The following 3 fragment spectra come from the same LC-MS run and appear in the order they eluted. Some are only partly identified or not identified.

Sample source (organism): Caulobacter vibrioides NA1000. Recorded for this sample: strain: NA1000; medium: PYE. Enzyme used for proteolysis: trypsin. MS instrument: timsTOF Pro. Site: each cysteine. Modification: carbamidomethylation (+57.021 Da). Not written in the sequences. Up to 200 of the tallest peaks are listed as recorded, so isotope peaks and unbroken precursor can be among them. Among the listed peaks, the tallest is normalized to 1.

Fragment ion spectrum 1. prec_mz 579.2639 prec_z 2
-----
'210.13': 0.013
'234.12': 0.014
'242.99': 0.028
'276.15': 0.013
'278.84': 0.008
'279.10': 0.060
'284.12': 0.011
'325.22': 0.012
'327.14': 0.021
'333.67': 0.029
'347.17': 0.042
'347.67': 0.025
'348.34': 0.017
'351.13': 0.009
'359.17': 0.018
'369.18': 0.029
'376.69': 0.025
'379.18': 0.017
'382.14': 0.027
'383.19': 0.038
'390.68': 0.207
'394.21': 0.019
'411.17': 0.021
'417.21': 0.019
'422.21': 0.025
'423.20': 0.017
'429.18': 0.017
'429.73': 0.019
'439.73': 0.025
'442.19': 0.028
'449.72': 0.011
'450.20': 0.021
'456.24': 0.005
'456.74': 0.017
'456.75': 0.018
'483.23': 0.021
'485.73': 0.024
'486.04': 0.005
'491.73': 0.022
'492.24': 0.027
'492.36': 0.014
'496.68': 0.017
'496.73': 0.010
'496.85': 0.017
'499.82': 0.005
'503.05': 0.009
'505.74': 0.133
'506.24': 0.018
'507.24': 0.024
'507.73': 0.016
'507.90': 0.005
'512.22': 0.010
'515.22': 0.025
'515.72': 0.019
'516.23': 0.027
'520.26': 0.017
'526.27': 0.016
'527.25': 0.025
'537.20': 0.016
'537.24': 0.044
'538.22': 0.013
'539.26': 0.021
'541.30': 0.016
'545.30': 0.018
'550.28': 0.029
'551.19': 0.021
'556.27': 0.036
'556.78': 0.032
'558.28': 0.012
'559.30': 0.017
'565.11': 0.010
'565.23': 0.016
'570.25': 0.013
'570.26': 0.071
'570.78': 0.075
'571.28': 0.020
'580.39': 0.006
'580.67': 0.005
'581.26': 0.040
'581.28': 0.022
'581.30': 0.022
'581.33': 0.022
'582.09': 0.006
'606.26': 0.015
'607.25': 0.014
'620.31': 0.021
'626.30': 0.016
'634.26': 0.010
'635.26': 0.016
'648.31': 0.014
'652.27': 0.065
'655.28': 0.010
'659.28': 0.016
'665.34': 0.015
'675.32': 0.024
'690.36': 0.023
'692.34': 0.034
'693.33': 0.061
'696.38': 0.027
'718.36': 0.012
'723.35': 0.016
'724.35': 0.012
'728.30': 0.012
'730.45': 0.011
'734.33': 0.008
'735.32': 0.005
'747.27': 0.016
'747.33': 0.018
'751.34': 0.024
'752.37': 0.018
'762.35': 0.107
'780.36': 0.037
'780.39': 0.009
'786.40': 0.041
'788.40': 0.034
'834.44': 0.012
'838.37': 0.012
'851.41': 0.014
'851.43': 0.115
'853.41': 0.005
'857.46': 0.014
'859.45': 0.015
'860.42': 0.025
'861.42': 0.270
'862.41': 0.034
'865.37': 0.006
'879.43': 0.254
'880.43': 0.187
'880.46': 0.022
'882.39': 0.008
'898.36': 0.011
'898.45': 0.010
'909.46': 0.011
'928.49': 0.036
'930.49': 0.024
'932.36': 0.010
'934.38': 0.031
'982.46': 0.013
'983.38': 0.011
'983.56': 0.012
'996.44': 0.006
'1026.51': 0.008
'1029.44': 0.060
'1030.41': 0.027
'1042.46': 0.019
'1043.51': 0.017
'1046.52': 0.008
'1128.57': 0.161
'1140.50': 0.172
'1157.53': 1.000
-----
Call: KPGESGHSVME
Conf.: almost certain
PTMs: none
Chemical formula: C47H76N14O18S
Backbone bonds with an ion: 8 of 10
Protein's organism: Caulobacter vibrioides
Assigned peaks: precursor = 1157.53, b9-H2O = 861.42, b9 = 879.43, b8 2+ = 390.68, b9 isotope = 880.43, b10 2+ = 505.74, a9 = 851.43, b8-H2O = 762.35, precursor-H2O 2+ = 570.26, b7 = 693.33, y2 = 279.10, y10 = 1029.44, b7 2+ = 347.17, b8 = 780.36, b6 = 556.27, b9-H2O isotope = 862.41, y10 2+ = 515.22, b7 2+ isotope = 347.67, b7-H2O = 675.32, b4-H2O = 394.21, a8 = 752.37, b10 2+ isotope = 506.24, y8-H2O 2+ = 429.18, y6 = 659.28, y7-H2O = 728.30, b10-H2O 2+ = 496.73, y9 = 932.36

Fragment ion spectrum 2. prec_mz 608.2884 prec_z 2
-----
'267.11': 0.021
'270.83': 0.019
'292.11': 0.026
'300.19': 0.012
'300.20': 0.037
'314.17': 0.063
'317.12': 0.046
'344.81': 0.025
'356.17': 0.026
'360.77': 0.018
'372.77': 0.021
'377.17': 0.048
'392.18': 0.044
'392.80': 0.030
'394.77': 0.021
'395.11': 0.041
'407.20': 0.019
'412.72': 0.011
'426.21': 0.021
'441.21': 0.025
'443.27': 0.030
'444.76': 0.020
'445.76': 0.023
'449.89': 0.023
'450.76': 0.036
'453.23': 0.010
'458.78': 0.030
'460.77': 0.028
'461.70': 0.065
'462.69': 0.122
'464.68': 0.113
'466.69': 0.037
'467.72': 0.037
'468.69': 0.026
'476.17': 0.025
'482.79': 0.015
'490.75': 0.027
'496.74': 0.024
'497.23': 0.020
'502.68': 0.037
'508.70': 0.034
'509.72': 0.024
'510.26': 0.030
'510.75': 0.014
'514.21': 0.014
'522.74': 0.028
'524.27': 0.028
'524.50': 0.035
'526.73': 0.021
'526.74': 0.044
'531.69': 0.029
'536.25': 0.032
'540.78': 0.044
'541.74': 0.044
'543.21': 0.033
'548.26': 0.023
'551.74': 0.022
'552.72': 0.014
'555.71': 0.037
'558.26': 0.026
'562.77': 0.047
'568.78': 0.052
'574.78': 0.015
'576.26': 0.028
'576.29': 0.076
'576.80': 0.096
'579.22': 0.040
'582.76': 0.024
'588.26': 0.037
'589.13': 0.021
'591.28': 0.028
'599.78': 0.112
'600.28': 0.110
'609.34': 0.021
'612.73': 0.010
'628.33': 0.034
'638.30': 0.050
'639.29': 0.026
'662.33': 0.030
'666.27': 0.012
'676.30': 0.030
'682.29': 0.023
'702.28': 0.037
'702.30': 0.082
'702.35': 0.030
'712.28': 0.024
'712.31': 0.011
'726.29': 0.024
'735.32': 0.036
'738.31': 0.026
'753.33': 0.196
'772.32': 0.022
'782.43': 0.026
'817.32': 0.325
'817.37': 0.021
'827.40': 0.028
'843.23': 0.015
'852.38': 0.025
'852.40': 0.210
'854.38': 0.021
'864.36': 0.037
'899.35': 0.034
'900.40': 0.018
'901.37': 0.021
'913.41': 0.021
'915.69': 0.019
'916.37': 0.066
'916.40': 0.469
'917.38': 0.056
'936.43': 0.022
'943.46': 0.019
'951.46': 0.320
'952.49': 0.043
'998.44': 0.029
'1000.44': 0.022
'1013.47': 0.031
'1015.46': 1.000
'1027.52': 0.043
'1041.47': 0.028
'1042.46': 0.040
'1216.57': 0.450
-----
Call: TVVVDNM(ox)HER
Conf.: almost certain
PTMs: oxidation on M7
Chemical formula: C49H82N16O18S
Backbone bonds with an ion: 7 of 9
Protein's organism: Caulobacter vibrioides
Assigned peaks: y8 = 1015.46, y7 = 916.40, y6 = 817.32, y7-CH4SO = 852.40, precursor-NH3 2+ = 599.78, precursor-NH3 2+ isotope = 600.28, y5 = 702.30, int VVD = 314.17, y5-CH4SO = 638.30, y4 = 588.26, b6 = 628.33, y7-NH3 = 899.35, a9 = 1013.47, y8-NH3 = 998.44, b9 = 1041.47, y3 = 441.21, b3 = 300.19

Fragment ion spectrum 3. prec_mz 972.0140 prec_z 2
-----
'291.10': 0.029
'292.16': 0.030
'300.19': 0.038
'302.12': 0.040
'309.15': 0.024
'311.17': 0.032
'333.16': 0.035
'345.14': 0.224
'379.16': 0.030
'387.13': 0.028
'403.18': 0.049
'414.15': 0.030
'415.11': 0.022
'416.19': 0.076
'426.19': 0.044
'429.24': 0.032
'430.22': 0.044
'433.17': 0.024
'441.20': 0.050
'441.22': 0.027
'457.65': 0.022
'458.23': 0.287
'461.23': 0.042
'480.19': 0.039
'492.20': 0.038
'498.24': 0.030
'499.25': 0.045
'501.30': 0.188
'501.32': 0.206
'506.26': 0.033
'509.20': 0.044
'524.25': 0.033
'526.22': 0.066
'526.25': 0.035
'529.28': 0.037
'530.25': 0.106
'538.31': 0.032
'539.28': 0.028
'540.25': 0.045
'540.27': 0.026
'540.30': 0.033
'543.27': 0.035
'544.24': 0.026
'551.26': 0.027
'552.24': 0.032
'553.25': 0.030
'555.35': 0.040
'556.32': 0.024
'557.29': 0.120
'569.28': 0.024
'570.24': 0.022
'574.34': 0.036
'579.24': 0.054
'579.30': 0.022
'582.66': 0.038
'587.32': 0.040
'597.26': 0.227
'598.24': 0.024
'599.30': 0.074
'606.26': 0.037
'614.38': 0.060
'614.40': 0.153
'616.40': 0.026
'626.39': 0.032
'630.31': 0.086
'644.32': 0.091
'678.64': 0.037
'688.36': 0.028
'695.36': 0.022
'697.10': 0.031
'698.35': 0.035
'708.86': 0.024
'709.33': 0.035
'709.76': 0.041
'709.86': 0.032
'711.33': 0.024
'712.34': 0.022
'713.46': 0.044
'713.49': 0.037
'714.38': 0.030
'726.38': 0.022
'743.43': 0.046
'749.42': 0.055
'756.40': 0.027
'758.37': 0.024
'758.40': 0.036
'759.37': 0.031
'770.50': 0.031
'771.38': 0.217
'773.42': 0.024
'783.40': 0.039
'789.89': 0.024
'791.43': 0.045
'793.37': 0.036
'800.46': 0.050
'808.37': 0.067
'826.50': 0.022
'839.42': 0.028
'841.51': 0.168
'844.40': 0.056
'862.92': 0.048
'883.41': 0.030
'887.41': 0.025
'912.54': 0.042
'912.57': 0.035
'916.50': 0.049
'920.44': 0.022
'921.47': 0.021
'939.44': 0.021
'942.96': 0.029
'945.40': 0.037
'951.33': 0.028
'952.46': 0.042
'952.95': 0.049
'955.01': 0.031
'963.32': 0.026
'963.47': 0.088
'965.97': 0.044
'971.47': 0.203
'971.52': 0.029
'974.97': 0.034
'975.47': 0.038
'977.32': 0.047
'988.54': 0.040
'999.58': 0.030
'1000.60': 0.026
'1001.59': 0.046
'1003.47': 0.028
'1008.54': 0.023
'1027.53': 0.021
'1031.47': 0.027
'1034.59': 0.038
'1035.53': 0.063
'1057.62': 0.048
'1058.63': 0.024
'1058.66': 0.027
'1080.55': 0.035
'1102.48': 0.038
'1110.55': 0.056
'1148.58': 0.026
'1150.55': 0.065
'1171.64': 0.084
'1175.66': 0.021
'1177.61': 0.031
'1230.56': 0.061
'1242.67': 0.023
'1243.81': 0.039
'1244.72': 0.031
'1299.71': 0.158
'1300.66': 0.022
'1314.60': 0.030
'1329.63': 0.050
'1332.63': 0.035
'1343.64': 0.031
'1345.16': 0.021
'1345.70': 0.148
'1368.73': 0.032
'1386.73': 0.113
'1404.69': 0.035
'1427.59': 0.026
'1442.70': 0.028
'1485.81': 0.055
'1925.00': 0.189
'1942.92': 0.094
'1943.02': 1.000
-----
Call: NTQ(deam)IVSGADGSAQVLNIVR
Conf.: about even
Competing matches: N(deam)TQIVSGADGSAQVLNIVR (about even)
The peaks do not settle the modification site.
Protein's organism: Caulobacter vibrioides
Assigned peaks, assuming the first: precursor = 1943.02, b4 = 458.23, b3 = 345.14, y4 = 501.32, y7 = 841.51, y13 = 1299.71, y5 = 614.40, b5 = 557.29, y14 = 1386.73, b6 = 644.32, y11 = 1171.64, b13 = 1230.56, y15 = 1485.81, b4-NH3 = 441.20, b14 = 1329.63, y16-NH3 2+ = 791.43, y6 = 713.46, y8 = 912.57, y14-H2O = 1368.73, int Q(deam)IVS = 429.24, y9 = 999.58, b5-H2O = 539.28, a11 = 1003.47, b15 = 1442.70, b11 = 1031.47, b5-NH3 = 540.27, b9 = 887.41, y12 = 1242.67